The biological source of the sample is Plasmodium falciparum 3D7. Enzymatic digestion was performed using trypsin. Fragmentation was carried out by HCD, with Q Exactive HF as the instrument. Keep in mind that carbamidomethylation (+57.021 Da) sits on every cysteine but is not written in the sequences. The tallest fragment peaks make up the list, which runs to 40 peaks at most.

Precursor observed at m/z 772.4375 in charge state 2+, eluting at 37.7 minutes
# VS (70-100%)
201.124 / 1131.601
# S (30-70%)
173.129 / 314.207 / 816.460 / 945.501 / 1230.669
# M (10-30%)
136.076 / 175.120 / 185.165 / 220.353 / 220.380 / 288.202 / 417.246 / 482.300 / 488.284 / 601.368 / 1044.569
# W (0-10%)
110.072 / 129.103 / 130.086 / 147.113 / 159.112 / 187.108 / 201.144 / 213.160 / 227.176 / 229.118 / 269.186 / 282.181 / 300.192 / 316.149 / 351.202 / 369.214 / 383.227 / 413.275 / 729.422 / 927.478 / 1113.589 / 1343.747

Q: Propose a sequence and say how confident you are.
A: SLIVSVESQLAEIR, firm

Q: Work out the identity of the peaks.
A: 175.120 is y1, 288.202 is y2, 417.246 is y3, 488.284 is y4, 601.368 is y5, 729.422 is y6, 816.460 is y7, 945.501 is y8, 1044.569 is y9, 1131.601 is y10, 1230.669 is y11, 1343.747 is y12, 201.124 is b2, 314.207 is b3, 413.275 is b4, 1113.589 is y10-H2O, 482.300 is b5-H2O, 173.129 is a2, 159.112 is int. VS-CO, 185.165 is int. IV-CO, 187.108 is int. VS, 213.160 is int. IV, 227.176 is int. LI, 229.118 is int. VE, 282.181 is int. IVS-H2O, 300.192 is int. IVS, 316.149 is int. SVE

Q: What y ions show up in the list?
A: y1, y2, y3, y4, y5, y6, y7, y8, y9, y10, y11 and y12.

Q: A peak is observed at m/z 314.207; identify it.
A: The ion b3 accounts for m/z 314.207: the first 3 residues (SLI), charge 1+.